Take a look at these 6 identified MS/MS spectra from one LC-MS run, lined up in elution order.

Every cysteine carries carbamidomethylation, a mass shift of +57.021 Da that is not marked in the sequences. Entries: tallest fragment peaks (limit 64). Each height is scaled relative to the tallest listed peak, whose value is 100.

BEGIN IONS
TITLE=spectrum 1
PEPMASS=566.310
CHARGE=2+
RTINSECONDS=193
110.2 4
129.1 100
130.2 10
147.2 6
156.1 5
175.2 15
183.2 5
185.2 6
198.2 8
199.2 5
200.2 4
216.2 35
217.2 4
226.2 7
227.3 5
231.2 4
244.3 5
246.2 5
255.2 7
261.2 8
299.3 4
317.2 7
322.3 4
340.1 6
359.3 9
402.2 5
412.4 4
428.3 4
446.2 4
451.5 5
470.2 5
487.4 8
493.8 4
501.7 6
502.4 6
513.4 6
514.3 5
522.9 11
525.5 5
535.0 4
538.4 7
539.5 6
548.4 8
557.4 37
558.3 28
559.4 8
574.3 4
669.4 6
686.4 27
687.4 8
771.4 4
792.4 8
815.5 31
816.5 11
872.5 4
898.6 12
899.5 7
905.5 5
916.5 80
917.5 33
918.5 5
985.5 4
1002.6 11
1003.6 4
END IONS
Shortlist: {"SKTEQAQLAR": 0.99}
Chemical formula: C46H82N16O17; Matched intensity: 55%; Cleavages seen: 9 of 9; Species: Escherichia coli
Peak identities: y8 at 916.5, precursor-18^2+ at 557.4, b2 at 216.2, y8 isotope at 917.5, y7 at 815.5, y5 at 558.3, y6 at 686.4, y1 at 175.2, y8-18 at 898.6, y7 isotope at 816.5, y9^2+ at 522.9, y3 at 359.3, y6 isotope at 687.4, b2-18 at 198.2, y4 at 487.4, y5 isotope at 559.4, b3 at 317.2, y6-17 at 669.4, y2 at 246.2, b4-18 at 428.3, b3-18 at 299.3, b5 at 574.3, b4 at 446.2

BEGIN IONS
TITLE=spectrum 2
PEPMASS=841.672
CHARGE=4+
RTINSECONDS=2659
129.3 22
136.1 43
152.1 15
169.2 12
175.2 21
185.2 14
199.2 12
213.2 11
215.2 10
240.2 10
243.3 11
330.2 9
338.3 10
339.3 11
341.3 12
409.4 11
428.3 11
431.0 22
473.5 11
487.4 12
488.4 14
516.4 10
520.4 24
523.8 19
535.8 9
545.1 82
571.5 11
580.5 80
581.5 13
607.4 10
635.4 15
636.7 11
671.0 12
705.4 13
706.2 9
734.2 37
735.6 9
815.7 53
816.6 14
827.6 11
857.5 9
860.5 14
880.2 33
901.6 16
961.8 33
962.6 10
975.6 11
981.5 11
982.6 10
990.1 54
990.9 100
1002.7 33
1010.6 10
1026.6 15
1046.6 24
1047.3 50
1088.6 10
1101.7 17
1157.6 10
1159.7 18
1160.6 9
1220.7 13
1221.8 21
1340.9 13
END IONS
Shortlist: {"IAGHHSQEIDAILGYEYGPVAVHRDDMITR": 0.99}
Chemical formula: C147H227N43O46S; Matched intensity: 52%; Cleavages seen: 17 of 29; Species: Escherichia coli
Peak identities: b10^2+ at 545.1, b11^2+ at 580.5, y17^2+ at 990.1, y14^2+ at 815.7, imm(Y) at 136.1, y13^2+ at 734.2, y16^2+ at 961.8, y15^2+ at 880.2, y4 at 520.4, y18^2+ at 1046.6, b8^2+ at 431.0, y1 at 175.2, b11 at 1159.7, y5 at 635.4, b19^2+ or y8-17 at 1026.6, b8 at 860.5, a5 at 488.4, b2 at 185.2, y12^2+ at 705.4, b23-18^2+ at 1220.7, b9^2+ at 487.4, y10^2+ at 607.4, b5 at 516.4, b10 at 1088.6, b11 isotope at 1160.6

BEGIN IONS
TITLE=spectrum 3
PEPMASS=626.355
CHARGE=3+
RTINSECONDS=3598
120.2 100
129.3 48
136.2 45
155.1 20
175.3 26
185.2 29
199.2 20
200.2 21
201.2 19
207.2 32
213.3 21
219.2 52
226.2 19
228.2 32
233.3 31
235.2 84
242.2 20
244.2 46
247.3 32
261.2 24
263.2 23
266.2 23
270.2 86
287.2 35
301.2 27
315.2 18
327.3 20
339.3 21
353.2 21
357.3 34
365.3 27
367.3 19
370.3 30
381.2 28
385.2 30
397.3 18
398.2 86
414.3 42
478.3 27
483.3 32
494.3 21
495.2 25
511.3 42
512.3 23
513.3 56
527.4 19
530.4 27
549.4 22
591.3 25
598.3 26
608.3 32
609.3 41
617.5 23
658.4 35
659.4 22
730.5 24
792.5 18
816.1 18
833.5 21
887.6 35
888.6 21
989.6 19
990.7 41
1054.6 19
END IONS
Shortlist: {"VFLNIGDKFLLDANLGK": 0.90}
Chemical formula: C88H141N21O24; Matched intensity: 17%; Cleavages seen: 3 of 16; Species: Escherichia coli
Peak identities: imm(F) at 120.2, a2 at 219.2, y9 at 990.7, b8 at 887.6, b2 at 247.3, y7 at 730.5, y6 or y11^2+ at 617.5, b8 isotope at 888.6, y15^2+ at 816.1

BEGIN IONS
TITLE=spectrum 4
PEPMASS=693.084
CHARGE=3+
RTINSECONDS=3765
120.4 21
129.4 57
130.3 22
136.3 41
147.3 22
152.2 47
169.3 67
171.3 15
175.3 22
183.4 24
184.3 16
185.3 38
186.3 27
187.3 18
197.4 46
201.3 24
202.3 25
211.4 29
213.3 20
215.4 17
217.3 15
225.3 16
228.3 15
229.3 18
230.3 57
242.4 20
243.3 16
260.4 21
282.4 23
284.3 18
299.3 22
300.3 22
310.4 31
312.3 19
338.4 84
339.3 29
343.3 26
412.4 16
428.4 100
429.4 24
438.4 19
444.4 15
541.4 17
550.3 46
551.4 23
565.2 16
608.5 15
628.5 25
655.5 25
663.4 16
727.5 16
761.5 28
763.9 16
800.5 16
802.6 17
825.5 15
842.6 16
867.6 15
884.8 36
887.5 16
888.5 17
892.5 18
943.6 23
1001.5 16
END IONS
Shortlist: {"IPVLQGLLDGKTDVSIPALK": 0.99}
Chemical formula: C95H165N23O28; Matched intensity: 28%; Cleavages seen: 13 of 19; Species: Escherichia coli
Peak identities: y4 at 428.4, y17^2+ at 884.8, b3 at 310.4, b2 at 211.4, y6 at 628.5, y4 isotope at 429.4, y9 at 943.6, a3 at 282.4, y1 at 147.3, y2 at 260.4, y2-18 at 242.4, y5 at 541.4, y15^2+ at 763.9, y7 at 727.5, y8 at 842.6, y11^2+ at 565.2, b16^2+ or y8-17 at 825.5, b6 at 608.5

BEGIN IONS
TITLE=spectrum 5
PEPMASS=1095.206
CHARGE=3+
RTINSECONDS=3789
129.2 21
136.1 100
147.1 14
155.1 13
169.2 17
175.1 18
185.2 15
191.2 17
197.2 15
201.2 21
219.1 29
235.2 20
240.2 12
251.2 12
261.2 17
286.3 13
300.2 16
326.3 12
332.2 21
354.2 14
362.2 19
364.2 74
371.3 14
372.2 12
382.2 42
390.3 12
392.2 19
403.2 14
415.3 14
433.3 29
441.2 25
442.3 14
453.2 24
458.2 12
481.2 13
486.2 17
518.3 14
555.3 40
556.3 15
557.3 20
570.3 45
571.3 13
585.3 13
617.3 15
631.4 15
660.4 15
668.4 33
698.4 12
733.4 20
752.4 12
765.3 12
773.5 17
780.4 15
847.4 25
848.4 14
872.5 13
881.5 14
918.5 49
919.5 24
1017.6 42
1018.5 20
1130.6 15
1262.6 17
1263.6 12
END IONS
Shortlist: {"MSYVEGLLSSNQKDVLMEEIVANYHANTK": 0.90}
Chemical formula: C142H227N37O48S2; Matched intensity: 52%; Cleavages seen: 13 of 28; Species: Escherichia coli
Peak identities: imm(Y) at 136.1, b3-18 at 364.2, y8 at 918.5, y5 at 570.3, y9 at 1017.6, b3 at 382.2, y4 at 433.3, b2 at 219.1, y7 at 847.4, y8 isotope at 919.5, a4 at 453.2, y1-18 at 129.2, y9 isotope at 1018.5, y6 at 733.4, y3 at 362.2, a2 at 191.2, y10 at 1130.6, b7 at 780.4, y7 isotope at 848.4, y4-18 at 415.3, y1 at 147.1, a3 at 354.2, y5 isotope at 571.3, b4 at 481.2, a7 at 752.4

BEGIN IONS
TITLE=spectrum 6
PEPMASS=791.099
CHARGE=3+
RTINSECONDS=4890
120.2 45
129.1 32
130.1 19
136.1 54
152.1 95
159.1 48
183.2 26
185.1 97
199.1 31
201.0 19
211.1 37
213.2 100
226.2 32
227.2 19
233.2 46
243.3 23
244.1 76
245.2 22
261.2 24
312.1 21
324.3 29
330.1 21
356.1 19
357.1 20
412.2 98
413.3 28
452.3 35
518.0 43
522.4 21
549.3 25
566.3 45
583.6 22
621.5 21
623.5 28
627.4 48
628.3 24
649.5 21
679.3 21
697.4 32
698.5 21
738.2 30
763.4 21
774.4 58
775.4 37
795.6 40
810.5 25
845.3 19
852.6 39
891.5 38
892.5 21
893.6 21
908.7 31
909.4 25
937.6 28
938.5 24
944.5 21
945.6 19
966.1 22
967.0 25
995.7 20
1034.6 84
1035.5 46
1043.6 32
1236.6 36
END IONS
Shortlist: {"VILPLLQNMLSDPYFSQPAPK": 0.99}
Chemical formula: C111H175N25O30S; Matched intensity: 50%; Cleavages seen: 10 of 20; Species: Escherichia coli
Peak identities: b2 at 213.2, y4 at 412.2, a2 at 185.1, y9 at 1034.6, y2 at 244.1, y7 at 774.4, imm(Y) at 136.1, y6 at 627.4, y9 isotope at 1035.5, imm(F) at 120.2, y9^2+ at 518.0, b8 at 891.5, y7 isotope at 775.4, y11 at 1236.6, y1-18 at 129.1, y2-18 at 226.2, y4 isotope at 413.3, y8 at 937.6, y16-18^2+ at 909.4, y6 isotope at 628.3, y17-18^2+ at 966.1, b8 isotope at 892.5, b6 at 649.5, a6 at 621.5

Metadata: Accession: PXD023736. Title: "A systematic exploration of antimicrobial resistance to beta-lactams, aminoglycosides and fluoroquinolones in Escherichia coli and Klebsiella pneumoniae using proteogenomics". Organism of origin: Escherichia coli. Clinical Escherichia coli and Klebsiella pneumoniae isolates were profiled by whole genome sequencing, broth microdilution susceptibility testing and shotgun proteomics to see which antimicrobial resistance proteins can be detected by LC-MS/MS and explain resistance to beta-lactams, aminoglycosides and fluoroquinolones. Protein abundances, including porins, were compared between resistant and susceptible isolates. Overnight Mueller-Hinton II broth cultures pelleted; lysis in deoxycholate buffer with heat and sonication, reduction, alkylation, acetone precipitation, trypsin digestion; nano-LC C18 90-min gradient, Orbitrap Fusion Lumos DDA, HCD with ion trap MS/MS. Sample details: material: cell pellet; medium: Mueller-Hinton II broth; time: overnight culture. Digestion: trypsin. Fragmentation: HCD; instrument: Orbitrap Fusion Lumos. Low-resolution MS/MS; allow 0.5 m/z on fragment masses.